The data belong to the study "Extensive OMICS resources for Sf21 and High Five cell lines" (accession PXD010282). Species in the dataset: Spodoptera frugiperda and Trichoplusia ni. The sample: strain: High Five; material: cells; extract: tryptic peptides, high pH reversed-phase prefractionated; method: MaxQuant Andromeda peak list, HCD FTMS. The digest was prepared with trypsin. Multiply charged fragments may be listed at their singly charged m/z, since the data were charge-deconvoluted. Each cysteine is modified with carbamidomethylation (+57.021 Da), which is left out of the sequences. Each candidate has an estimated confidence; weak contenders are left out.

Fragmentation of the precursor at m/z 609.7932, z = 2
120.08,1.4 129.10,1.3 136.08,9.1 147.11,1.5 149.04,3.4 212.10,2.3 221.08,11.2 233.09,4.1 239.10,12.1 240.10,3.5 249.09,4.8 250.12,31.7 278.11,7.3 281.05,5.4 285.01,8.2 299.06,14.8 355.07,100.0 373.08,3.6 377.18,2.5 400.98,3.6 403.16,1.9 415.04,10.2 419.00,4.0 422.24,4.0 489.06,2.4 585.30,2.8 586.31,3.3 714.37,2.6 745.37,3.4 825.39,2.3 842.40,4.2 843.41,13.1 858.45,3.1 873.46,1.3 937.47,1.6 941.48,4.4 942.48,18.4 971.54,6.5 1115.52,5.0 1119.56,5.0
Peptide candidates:
  NYVEQYFQK, probability 98%
Monoisotopic mass: 1217.5717 Da
Mass error: +0.1 ppm
Intensity explained: 22%
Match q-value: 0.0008
Order taken from the database: N1-Y2, E4-Q5, F7-Q8
Labelled peaks:
imm. F: 120.08
y1-18: 129.10
imm. Y: 136.08
y1: 147.11
a2: 250.12
b2: 278.11
b3: 377.18
y3: 422.24
y4: 585.30
y6-17: 825.39
y6: 842.40
y7: 941.48